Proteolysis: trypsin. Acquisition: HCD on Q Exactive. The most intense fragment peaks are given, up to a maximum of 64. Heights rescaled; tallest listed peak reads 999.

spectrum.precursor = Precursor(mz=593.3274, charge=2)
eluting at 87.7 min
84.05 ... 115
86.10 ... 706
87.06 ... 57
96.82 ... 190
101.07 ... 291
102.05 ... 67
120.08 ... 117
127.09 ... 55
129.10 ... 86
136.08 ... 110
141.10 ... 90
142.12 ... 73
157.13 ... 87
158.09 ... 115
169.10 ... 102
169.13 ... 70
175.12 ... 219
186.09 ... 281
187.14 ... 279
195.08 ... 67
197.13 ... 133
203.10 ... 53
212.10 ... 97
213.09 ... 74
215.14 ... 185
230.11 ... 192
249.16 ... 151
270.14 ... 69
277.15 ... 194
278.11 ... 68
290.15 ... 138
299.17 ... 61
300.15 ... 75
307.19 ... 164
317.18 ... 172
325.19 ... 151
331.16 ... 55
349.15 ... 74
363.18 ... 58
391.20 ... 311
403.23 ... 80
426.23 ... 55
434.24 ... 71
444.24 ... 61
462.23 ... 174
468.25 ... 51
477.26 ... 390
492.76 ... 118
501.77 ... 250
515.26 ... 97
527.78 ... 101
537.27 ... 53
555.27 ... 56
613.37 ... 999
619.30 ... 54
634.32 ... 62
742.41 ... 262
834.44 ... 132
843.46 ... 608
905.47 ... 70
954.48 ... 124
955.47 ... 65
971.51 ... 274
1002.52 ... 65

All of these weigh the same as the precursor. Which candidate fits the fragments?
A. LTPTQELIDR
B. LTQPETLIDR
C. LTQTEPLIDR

C. b and y ions matched: 5 for A, 6 for B and 10 for C.

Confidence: secure, 99%
Ions assigned:
mz,ion
175.12,y1
290.15,y2
403.23,y3
613.37,y5
307.19,y5++
742.41,y6
843.46,y7
971.51,y8
215.14,b2
444.24,b4
158.09,y1-NH3
954.48,y8-NH3
477.26,y8-H2O++
527.78,y9-H2O++
197.13,b2-H2O
325.19,b3-H2O
426.23,b4-H2O
555.27,b5-H2O
187.14,a2
212.10,int TQ-H2O
230.11,int TQ
331.16,int TQT
84.05,immonium E-H2O
86.10,immonium L/I
101.07,immonium Q
102.05,immonium E